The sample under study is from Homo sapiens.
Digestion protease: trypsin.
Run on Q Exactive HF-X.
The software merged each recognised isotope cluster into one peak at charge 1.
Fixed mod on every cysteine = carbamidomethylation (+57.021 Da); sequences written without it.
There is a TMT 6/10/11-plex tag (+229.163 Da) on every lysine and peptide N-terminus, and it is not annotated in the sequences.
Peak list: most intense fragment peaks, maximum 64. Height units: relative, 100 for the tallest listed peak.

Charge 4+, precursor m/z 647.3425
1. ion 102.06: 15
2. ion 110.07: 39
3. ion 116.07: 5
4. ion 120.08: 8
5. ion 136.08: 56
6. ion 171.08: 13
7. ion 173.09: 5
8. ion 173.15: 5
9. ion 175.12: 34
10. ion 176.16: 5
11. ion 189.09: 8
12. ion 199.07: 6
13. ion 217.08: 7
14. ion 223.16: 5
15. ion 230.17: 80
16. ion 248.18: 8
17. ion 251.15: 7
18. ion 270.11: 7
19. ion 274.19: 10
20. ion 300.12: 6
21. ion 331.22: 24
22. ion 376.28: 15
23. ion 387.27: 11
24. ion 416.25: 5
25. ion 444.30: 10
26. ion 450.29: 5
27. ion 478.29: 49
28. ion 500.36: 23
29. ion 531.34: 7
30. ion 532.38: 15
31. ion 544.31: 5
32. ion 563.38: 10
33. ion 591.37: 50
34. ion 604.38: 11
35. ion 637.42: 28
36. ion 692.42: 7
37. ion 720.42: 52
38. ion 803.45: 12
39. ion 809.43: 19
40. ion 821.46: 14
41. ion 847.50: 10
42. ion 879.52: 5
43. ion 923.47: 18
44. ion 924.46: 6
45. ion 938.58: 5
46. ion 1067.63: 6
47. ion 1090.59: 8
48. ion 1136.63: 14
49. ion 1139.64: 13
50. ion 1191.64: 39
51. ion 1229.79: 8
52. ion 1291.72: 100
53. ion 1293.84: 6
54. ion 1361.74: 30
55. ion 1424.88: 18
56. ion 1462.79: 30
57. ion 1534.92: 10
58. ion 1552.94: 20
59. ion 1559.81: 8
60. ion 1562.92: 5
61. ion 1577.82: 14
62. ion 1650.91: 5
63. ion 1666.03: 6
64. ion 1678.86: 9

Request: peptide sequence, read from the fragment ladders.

Given a precursor m/z of 647.3425 and a charge of 4+, the neutral mass equals 2585.341 Da.

The y series goes from the C-terminus, and its starting value is water plus a proton (19.018):
y1 175.12: +156.10 = R
y2 532.38: +357.26 = K(+229.16)
y4 847.50: +315.12 = perhaps E + W (order unknown)
y6 1090.59: +243.09 = perhaps D + Q, or E + N, or G + W (order unknown)
y7 1191.64: +101.05 = T
y9 1361.74: +170.10 = perhaps A + V, or G + L/I (order unknown)
y10 1462.79: +101.05 = T
y11 1577.82: +115.03 = D
y12 1678.86: +101.04 = T
Between the last y ion and the whole peptide (MH+): 907.49 = a gap of unknown composition

b ladder, starting at 1.007 for a proton, read from the N-terminus:
b1 331.22: +330.21 = T with the terminal +229.16
b2 478.29: +147.07 = F
b3 591.37: +113.08 = L/I
b4 720.42: +129.05 = E
b5 821.46: +101.04 = T

From b 821.46, y 1678.86 and the neutral mass: 87.04 = S

Sequence with mass gaps: TFLETSTDT[170.10]T[243.09][315.12]KR. Leu and Ile weigh the same, so both are written L.

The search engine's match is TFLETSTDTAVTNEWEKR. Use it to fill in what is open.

AV weighs 170.106, for the gap of 170.10.
NE weighs 243.086, for the gap of 243.09.
WE weighs 315.122, for the gap of 315.12.
Calculated mass 2585.338 Da; observed 2585.341 Da.

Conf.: 0.99
Annotated peaks: 230.17 intact tag | 720.42 b4 | 591.37 b3 | 478.29 b2 | 1191.64 y7 | 175.12 y1 | 1462.79 y10 | 1361.74 y9 | 331.22 b1 | 532.38 y2 | 102.06 Imm-E | 1577.82 y11 | 821.46 b5 | 803.45 b5-H2O | 847.50 y4 | 563.38 a3 | 1678.86 y12 | 120.08 Imm-F | 1090.59 y6 | 1559.81 y11-H2O | 692.42 a4 | 450.29 a2